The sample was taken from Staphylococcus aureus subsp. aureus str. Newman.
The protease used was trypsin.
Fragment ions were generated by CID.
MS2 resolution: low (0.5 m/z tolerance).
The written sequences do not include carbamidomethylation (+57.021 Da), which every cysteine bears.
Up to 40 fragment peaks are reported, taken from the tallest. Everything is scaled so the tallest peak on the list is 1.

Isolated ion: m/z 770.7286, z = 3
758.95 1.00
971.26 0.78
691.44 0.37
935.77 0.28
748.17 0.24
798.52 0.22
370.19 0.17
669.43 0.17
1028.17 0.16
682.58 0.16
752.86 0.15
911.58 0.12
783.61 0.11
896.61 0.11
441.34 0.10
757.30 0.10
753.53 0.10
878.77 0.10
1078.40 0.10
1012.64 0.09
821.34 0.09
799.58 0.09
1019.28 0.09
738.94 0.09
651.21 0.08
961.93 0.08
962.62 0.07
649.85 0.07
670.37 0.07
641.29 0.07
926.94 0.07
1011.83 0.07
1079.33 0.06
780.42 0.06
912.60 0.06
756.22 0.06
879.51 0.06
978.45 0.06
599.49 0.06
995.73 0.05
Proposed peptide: HTVFGQIIDGETTLEDIANTK[+8.0142], probability 0.99
Modifications: a heavy SILAC label on K21; Theoretical neutral mass: 2309.1631 Da; Precursor mass error: +0.4 ppm; Cleavages seen: 9 of 20; Observed mass: 2309.164 Da
Assignments:
- b18^2, 971.26
- b13-18^2, 691.44
- b17^2, 935.77
- b14-18^2, 748.17
- y7, 798.52
- y3, 370.19
- y6, 669.43
- y8, 911.58
- b7, 783.61
- b8, 896.61
- y4, 441.34
- b14^2, 757.30
- y9, 1012.64
- y15^2 or b15^2, 821.34
- y7 M+1, 799.58
- b19-18^2, 1019.28
- b12^2, 649.85
- y7-18, 780.42
- y8 M+1, 912.60
- b11^2, 599.49